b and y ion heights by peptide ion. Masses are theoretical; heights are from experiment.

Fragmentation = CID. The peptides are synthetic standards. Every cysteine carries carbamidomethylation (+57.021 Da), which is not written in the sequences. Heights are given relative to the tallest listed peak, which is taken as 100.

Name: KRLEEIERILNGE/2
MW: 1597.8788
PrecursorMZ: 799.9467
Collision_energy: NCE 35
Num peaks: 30
285.203 4 b(2)
319.125 1 y(3)
351.201 2 y(6)^2
385.232 1 b(6)^2
398.287 2 b(3)
432.209 1 y(4)
472.264 2 y(8)^2
527.330 21 b(4)
527.804 21 b(8)^2
545.293 2 y(5)
584.346 7 b(9)^2
601.307 2 y(10)^2
640.888 7 b(10)^2
656.373 22 b(5)
697.909 16 b(11)^2
701.394 25 y(6)
726.420 100 b(12)^2
735.899 78 y(12)^2
769.457 14 b(6)
830.437 5 y(7)
898.499 27 b(7)
943.521 25 y(8)
1054.600 6 b(8)
1072.563 18 y(9)
1167.684 2 b(9)
1201.606 5 y(10)
1280.769 2 b(10)
1314.690 20 y(11)
1394.811 1 b(11)
1451.833 1 b(12)

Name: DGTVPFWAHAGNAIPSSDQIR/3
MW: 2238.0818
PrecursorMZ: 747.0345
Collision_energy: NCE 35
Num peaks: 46
274.103 2 b(3)
288.203 1 y(2)
353.180 1 y(6)^2
373.172 4 b(4)
401.706 19 y(7)^2
416.262 1 y(3)
458.248 1 y(8)^2
470.225 1 b(5)
506.238 1 b(9)^2
531.289 2 y(4)
541.756 1 b(10)^2
570.267 1 b(11)^2
579.299 1 y(11)^2
614.818 1 y(12)^2
617.293 1 b(6)
618.321 3 y(5)
627.289 1 b(12)^2
662.807 16 b(13)^2
683.347 3 y(13)^2
705.353 15 y(6)
719.349 85 b(14)^2
767.875 1 b(15)^2
802.405 92 y(7)
803.372 38 b(7)
811.905 1 y(15)^2
874.409 1 b(8)
885.440 1 y(16)^2
912.421 1 b(18)^2
915.489 3 y(8)
933.966 100 y(17)^2
976.450 1 b(19)^2
983.500 6 y(18)^2
986.527 1 y(9)
1011.468 1 b(9)
1032.992 1 b(20)^2
1034.024 4 y(19)^2
1062.535 1 y(20)^2
1082.505 1 b(10)
1100.569 1 y(10)
1139.527 1 b(11)
1157.591 1 y(11)
1228.628 1 y(12)
1253.570 1 b(12)
1324.607 1 b(13)
1365.687 1 y(13)
1437.691 5 b(14)

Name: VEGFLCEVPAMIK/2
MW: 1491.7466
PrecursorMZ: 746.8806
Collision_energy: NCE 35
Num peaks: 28
229.118 3 b(2)
260.197 4 y(2)
286.140 6 b(3)
391.237 4 y(3)
394.223 1 y(7)^2
433.208 8 b(4)
462.274 3 y(4)
474.238 4 y(8)^2
530.780 7 y(9)^2
546.292 12 b(5)
559.327 100 y(5)
604.314 3 y(10)^2
632.825 15 y(11)^2
658.396 25 y(6)
697.346 9 y(12)^2
706.323 15 b(6)
787.438 33 y(7)
835.365 15 b(7)
934.434 51 b(8)
947.469 95 y(8)
1031.487 2 b(9)
1060.553 62 y(9)
1102.524 5 b(10)
1207.621 6 y(10)
1233.564 10 b(11)
1264.643 26 y(11)
1346.648 13 b(12)
1393.685 1 y(12)

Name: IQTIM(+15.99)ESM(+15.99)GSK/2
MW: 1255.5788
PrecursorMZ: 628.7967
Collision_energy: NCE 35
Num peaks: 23
234.145 1 y(2)
242.150 21 b(2)
291.166 4 y(3)
327.642 1 y(6)^2
343.198 9 b(3)
401.159 1 y(7)^2
438.202 9 y(4)
456.282 4 b(4)
457.702 1 y(8)^2
508.225 4 y(9)^2
525.234 7 y(5)
572.255 10 y(10)^2
603.317 3 b(5)
654.276 8 y(6)
732.360 3 b(6)
801.312 26 y(7)
819.392 1 b(7)
914.396 16 y(8)
966.427 3 b(8)
1015.443 100 y(9)
1023.449 1 b(9)
1110.481 7 b(10)
1143.502 1 y(10)

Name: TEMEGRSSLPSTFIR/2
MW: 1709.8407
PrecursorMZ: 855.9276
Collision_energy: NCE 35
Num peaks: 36
288.203 2 y(2)
362.138 3 b(3)
396.171 1 b(7)^2
417.248 1 y(7)^2
435.271 4 y(3)
491.181 1 b(4)
496.229 1 b(9)^2
504.280 1 y(9)^2
536.319 4 y(4)
548.202 1 b(5)
582.330 4 y(10)^2
588.272 3 b(11)^2
610.841 100 y(11)^2
623.351 4 y(5)
675.362 4 y(12)^2
704.303 20 b(6)
712.330 3 b(13)^2
720.404 66 y(6)
740.882 98 y(13)^2
768.872 1 b(14)^2
791.335 10 b(7)
805.404 4 y(14)^2
833.488 88 y(7)
878.367 6 b(8)
920.520 21 y(8)
991.451 41 b(9)
1007.552 46 y(9)
1088.504 1 b(10)
1163.653 1 y(10)
1175.536 4 b(11)
1220.675 1 y(11)
1276.584 6 b(12)
1349.717 1 y(12)
1423.652 10 b(13)
1536.736 17 b(14)
1609.800 1 y(14)

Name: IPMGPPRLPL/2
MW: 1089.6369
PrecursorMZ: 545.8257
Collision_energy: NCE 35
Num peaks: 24
211.144 4 b(2)
229.155 8 y(2)
298.200 1 y(5)^2
342.185 3 b(3)
342.239 3 y(3)
346.726 7 y(6)^2
375.210 3 b(7)^2
375.237 3 y(7)^2
399.206 6 b(4)
431.752 2 b(8)^2
440.757 4 y(8)^2
480.278 8 b(9)^2
489.284 100 y(9)^2
496.259 1 b(5)
498.340 1 y(4)
593.312 1 b(6)
595.393 3 y(5)
692.445 17 y(6)
749.413 29 b(7)
749.467 29 y(7)
862.497 5 b(8)
880.507 15 y(8)
959.549 1 b(9)
977.560 3 y(9)

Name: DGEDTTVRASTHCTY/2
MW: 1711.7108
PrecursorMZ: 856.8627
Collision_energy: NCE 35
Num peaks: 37
283.129 1 y(2)
302.098 1 b(3)
417.125 2 b(4)
420.171 1 y(7)^2
443.159 13 y(3)
473.217 1 b(9)^2
498.222 1 y(8)^2
516.733 1 b(10)^2
518.173 2 b(5)
567.257 1 b(11)^2
580.218 15 y(4)
598.280 2 y(10)^2
619.221 2 b(6)
635.787 31 b(12)^2
648.804 32 y(11)^2
681.266 10 y(5)
706.317 23 y(12)^2
715.802 70 b(13)^2
718.289 2 b(7)
766.326 41 b(14)^2
768.298 10 y(6)
770.838 5 y(13)^2
799.349 100 y(14)^2
839.335 20 y(7)
874.390 13 b(8)
945.427 14 b(9)
995.436 26 y(8)
1032.459 22 b(10)
1094.505 10 y(9)
1133.507 34 b(11)
1195.552 8 y(10)
1270.566 53 b(12)
1296.600 4 y(11)
1411.627 2 y(12)
1430.596 1 b(13)
1531.644 1 b(14)
1540.670 1 y(13)

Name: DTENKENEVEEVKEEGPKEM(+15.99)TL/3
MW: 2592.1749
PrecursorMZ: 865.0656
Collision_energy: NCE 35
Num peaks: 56
319.165 1 y(5)^2
346.124 4 b(3)
359.156 2 b(6)^2
380.185 4 y(3)
396.202 1 y(7)^2
416.178 2 b(7)^2
460.167 7 b(4)
480.699 10 b(8)^2
509.228 3 y(4)
525.245 2 y(9)^2
530.233 7 b(9)^2
588.262 8 b(5)
589.292 28 y(10)^2
594.754 14 b(10)^2
637.323 9 y(5)
638.826 38 y(11)^2
659.276 26 b(11)^2
703.348 21 y(12)^2
708.810 16 b(12)^2
717.305 24 b(6)
734.375 54 y(6)
767.869 21 y(13)^2
772.857 18 b(13)^2
791.397 100 y(7)
817.403 37 y(14)^2
831.348 13 b(7)
881.924 5 y(15)^2
901.900 95 b(15)^2
920.439 32 y(8)
930.411 44 b(16)^2
938.946 16 y(16)^2
960.391 35 b(8)
978.937 6 b(17)^2
1003.467 71 y(17)^2
1042.985 28 b(18)^2
1049.482 51 y(9)
1059.459 28 b(9)
1067.515 30 y(18)^2
1107.506 37 b(19)^2
1124.536 18 y(19)^2
1177.577 35 y(10)
1181.024 16 b(20)^2
1188.501 19 b(10)
1231.547 1 b(21)^2
1239.581 1 y(21)^2
1276.645 9 y(11)
1317.544 29 b(11)
1405.688 3 y(12)
1416.613 29 b(12)
1534.730 1 y(13)
1544.708 3 b(13)
1633.799 1 y(14)
1673.750 1 b(14)
1762.842 1 y(15)
1802.793 1 b(15)
1859.814 1 b(16)

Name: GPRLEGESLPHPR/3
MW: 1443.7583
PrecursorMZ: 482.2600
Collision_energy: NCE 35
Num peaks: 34
155.081 1 b(2)
156.095 1 b(3)^2
175.119 5 y(1)
205.119 2 y(3)^2
253.645 32 y(4)^2
272.172 15 y(2)
277.158 1 b(5)^2
305.669 1 b(6)^2
310.187 4 y(5)^2
311.183 5 b(3)
353.703 8 y(6)^2
370.190 3 b(7)^2
409.231 17 y(3)
413.706 8 b(8)^2
418.225 4 y(7)^2
424.267 4 b(4)
446.735 6 y(8)^2
470.248 38 b(9)^2
506.283 100 y(4)
511.257 2 y(9)^2
553.309 10 b(5)
567.799 2 y(10)^2
587.304 10 b(11)^2
610.331 16 b(6)
619.367 4 y(5)
635.831 2 b(12)^2
645.849 4 y(11)^2
694.376 1 y(12)^2
706.399 5 y(6)
739.373 10 b(7)
826.405 14 b(8)
835.442 3 y(7)
939.489 11 b(9)
1173.601 1 b(11)

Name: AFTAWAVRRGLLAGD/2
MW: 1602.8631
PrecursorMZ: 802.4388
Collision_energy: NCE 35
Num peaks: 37
262.103 3 y(3)
320.160 11 b(3)
351.201 1 y(7)^2
375.187 4 y(4)
391.198 4 b(4)
429.251 2 y(8)^2
452.245 2 b(8)^2
478.785 2 y(9)^2
488.271 2 y(5)
514.304 6 y(10)^2
530.296 15 b(9)^2
545.293 5 y(6)
558.807 18 b(10)^2
577.277 7 b(5)
607.344 16 y(11)^2
615.349 17 b(11)^2
642.862 11 y(12)^2
648.314 9 b(6)
671.891 24 b(12)^2
693.386 40 y(13)^2
701.394 30 y(7)
707.409 29 b(13)^2
735.920 100 b(14)^2
747.382 4 b(7)
766.920 7 y(14)^2
857.495 2 y(8)
903.484 18 b(8)
956.564 3 y(9)
1027.601 3 y(10)
1059.585 8 b(9)
1116.606 1 b(10)
1213.680 20 y(11)
1229.690 1 b(11)
1284.717 1 y(12)
1342.774 1 b(12)
1385.765 1 y(13)
1413.811 1 b(13)